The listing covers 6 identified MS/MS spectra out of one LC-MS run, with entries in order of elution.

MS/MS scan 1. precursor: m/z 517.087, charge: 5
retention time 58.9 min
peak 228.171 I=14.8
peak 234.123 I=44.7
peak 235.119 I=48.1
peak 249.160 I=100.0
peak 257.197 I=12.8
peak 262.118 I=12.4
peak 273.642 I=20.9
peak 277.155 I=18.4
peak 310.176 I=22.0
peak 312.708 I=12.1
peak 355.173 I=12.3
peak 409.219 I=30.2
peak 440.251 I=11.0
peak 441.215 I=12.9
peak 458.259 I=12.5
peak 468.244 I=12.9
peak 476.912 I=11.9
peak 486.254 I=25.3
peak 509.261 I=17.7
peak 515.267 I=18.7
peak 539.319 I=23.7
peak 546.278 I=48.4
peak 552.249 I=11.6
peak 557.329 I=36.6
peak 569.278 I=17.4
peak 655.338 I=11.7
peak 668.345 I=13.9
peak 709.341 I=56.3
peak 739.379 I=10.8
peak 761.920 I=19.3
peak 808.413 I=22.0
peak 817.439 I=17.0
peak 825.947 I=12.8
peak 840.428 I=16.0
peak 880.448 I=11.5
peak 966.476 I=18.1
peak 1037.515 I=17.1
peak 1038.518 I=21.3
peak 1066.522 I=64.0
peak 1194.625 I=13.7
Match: VKIDTINFQTVKKPETAVQMYK
ID confidence: 99%
Formula: C117H193N29O34S
Annotated peaks: 228.171 b2, 310.176 y2, 441.215 y3, 458.259 int(KIDT), 539.319 b5-H2O, 552.249 y4-NH3, 557.329 b5, 569.278 y4, 668.345 y5, 739.379 y6, 761.920 y13^2, 817.439 y14-NH3^2, 825.947 y14^2, 840.428 y7, 1066.522 y9, 1194.625 y10
Probably co-isolated: YIEDPHTAVASAVYHAYR (4+), giving 277.155 b2, 409.219 y3, 546.278 y4, 709.341 y5, 808.413 y6, 966.476 y8, 1037.515 y9

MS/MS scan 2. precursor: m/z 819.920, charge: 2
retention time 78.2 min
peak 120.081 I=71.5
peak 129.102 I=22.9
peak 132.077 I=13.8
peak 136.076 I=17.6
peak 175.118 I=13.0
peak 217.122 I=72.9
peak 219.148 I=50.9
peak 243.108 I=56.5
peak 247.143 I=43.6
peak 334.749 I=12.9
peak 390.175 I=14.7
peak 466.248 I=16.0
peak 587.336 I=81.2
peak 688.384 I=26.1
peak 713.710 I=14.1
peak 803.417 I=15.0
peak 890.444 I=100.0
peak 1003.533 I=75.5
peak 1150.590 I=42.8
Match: VFNQFISDTPELTK
ID confidence: 99%
Formula: C75H115N17O24
Annotated peaks: 120.081 F immonium, 129.102 y1-H2O, 219.148 a2, 243.108 int(NQ), 247.143 b2, 390.175 int(FNQ), 587.336 y5, 688.384 y6, 803.417 y7, 890.444 y8, 1003.533 y9, 1150.590 y10

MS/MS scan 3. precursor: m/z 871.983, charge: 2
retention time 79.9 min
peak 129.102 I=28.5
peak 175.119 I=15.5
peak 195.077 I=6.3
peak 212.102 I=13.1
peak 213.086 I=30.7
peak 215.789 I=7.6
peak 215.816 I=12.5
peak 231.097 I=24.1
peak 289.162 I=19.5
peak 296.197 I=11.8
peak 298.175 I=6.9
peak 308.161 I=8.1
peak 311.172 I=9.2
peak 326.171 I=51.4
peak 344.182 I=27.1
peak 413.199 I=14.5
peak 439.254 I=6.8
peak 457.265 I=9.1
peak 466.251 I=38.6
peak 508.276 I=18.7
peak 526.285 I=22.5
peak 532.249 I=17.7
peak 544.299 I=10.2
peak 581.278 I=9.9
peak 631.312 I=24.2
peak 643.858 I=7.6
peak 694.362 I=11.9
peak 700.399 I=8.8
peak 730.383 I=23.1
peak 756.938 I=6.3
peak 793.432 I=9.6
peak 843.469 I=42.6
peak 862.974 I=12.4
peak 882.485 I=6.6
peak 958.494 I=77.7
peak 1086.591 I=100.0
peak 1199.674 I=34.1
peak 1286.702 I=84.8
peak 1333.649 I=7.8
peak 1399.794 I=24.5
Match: ETILSIKDLVVNENR
ID confidence: 99%
Formula: C75H131N21O26
Annotated peaks: 175.119 y1, 213.086 b2-H2O, 231.097 b2, 289.162 y2, 326.171 b3-H2O, 344.182 b3, 439.254 b4-H2O, 457.265 b4, 526.285 b5-H2O, 532.249 y4, 544.299 b5, 631.312 y5, 643.858 y11^2, 700.399 y12^2, 730.383 y6, 756.938 y13^2, 843.469 y7, 862.974 parent-H2O^2, 882.485 b8-H2O, 958.494 y8, 1086.591 y9, 1199.674 y10, 1286.702 y11, 1399.794 y12

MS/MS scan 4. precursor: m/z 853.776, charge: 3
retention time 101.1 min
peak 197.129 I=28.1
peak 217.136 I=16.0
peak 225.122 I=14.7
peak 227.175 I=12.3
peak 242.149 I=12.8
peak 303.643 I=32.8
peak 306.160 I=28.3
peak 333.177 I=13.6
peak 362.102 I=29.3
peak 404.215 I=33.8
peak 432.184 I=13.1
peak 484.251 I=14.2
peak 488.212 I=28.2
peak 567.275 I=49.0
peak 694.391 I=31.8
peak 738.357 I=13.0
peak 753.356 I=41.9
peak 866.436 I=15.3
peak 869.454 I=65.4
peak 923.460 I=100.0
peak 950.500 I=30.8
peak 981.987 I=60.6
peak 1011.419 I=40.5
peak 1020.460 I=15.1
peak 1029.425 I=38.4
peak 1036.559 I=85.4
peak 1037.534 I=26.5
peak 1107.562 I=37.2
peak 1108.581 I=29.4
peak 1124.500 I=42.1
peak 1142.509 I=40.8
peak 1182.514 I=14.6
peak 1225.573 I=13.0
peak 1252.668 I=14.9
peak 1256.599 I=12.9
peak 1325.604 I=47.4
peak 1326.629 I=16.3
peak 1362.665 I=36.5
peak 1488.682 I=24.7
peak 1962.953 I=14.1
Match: KAAFYLAQGPYNQALGLWYAGEK
ID confidence: 90%
Formula: C122H175N29O32
Annotated peaks: 242.149 int(ALG), 333.177 y3, 404.215 y4, 432.184 int(GPYN), 567.275 y5, 694.391 b6, 753.356 y6, 866.436 y7, 923.460 y8, 950.500 b9, 1036.559 y9, 1107.562 y10

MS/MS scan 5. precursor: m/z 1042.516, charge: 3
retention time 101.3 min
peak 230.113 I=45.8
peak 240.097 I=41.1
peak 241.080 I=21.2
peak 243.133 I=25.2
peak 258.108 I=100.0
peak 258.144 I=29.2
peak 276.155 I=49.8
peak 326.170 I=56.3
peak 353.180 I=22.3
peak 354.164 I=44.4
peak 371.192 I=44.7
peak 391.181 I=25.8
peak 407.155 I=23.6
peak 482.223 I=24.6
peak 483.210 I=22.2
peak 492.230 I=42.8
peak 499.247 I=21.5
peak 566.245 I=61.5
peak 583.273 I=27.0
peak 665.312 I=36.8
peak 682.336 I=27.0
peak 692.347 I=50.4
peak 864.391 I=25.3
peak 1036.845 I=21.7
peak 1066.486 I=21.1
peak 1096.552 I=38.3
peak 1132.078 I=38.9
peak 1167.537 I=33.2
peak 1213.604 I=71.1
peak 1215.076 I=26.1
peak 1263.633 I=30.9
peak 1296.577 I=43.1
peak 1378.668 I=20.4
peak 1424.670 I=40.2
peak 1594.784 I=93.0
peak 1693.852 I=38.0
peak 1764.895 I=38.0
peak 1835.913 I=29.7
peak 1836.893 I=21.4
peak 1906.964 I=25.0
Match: QEIETVYAGDIAAAVGLKETTTGDSLTDEK
ID confidence: 99%
Formula: C133H217N33O53
Annotated peaks: 230.113 a2, 240.097 b2-H2O, 241.080 b2-NH3, 243.133 int(EI), 258.108 b2, 258.144 y2-H2O, 276.155 y2, 353.180 b3-H2O, 354.164 b3-NH3, 371.192 b3, 391.181 y3, 407.155 int(YAGD), 482.223 b4-H2O, 483.210 b4-NH3, 492.230 y4, 583.273 b5-H2O, 682.336 b6-H2O, 692.347 y6, 864.391 y8, 1036.845 parent-NH3^3, 1066.486 y10, 1096.552 y22^2, 1132.078 y23^2, 1167.537 y11, 1213.604 y24^2, 1296.577 y12, 1424.670 y13, 1594.784 y15, 1693.852 y16, 1764.895 y17, 1835.913 y18, 1906.964 y19

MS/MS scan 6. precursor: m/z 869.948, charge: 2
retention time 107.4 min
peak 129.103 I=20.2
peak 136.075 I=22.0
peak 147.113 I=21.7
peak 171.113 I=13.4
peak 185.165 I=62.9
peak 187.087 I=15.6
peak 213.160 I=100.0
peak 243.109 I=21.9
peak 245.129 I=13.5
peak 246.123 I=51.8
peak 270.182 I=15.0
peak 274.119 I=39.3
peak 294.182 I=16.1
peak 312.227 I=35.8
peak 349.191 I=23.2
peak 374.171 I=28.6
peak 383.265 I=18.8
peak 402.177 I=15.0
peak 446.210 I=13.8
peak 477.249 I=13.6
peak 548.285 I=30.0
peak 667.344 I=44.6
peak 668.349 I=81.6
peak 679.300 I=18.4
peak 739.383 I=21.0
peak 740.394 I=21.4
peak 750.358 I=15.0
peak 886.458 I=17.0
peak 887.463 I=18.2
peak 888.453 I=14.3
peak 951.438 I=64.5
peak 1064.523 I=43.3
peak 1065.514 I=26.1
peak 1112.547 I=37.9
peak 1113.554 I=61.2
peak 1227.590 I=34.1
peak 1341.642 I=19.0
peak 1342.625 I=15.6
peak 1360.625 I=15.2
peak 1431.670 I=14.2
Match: IVVAMNPEFAPFEFK
ID confidence: 90%
Formula: C84H123N17O21S
Annotated peaks: 129.103 y1-H2O, 147.113 y1, 185.165 a2, 213.160 b2, 270.182 int(VVA), 294.182 y2, 312.227 b3, 374.171 int(PEF), 383.265 b4, 667.344 y5

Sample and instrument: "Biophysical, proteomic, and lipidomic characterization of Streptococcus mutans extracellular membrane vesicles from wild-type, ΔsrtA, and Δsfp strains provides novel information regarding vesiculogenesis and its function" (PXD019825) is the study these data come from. Organism: Streptococcus mutans serotype C. The sample: material: cytoplasmic membrane; medium: Terleckyj defined medium; genotype: srtA deletion. Cleavage enzyme: trypsin. For these measurements the instrument was Q Exactive HF.